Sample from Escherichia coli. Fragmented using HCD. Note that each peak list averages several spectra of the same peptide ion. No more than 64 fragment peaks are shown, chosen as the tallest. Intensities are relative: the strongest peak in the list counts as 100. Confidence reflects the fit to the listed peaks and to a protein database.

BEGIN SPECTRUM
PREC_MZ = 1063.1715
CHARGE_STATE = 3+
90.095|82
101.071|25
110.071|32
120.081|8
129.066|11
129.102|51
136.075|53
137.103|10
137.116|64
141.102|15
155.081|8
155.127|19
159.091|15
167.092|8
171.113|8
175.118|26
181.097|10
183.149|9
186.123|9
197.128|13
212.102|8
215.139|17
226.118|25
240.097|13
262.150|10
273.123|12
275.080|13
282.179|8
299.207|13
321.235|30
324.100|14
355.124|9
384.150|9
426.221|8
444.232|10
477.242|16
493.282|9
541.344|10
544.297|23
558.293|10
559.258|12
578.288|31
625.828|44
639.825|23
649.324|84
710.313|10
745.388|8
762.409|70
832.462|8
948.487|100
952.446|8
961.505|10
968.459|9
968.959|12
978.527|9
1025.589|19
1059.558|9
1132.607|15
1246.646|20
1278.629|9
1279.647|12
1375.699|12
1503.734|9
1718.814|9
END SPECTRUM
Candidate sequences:
1. K(+100.02)AVGK(+100.02)GAYEMAYSQQENALWLATSQSR (70%)
2. K(+100.02)AVGK(+100.02)GAYEMAYSQQENALWIATSQSR (15%)
Annotated peaks under the best match: 101.071: immonium Q, 136.075: immonium Y, 159.091: immonium W, 175.118: y1, 262.150: y2, 477.242: y4, 558.293: y10-NH3 2+, 578.288: y5, 649.324: y6, 745.388: y7-NH3, 762.409: y7, 948.487: y8, 968.459: y17-NH3 2+, 968.959: y17-NH3 2+ iso1, 1132.607: y10, 1246.646: y11, 1375.699: y12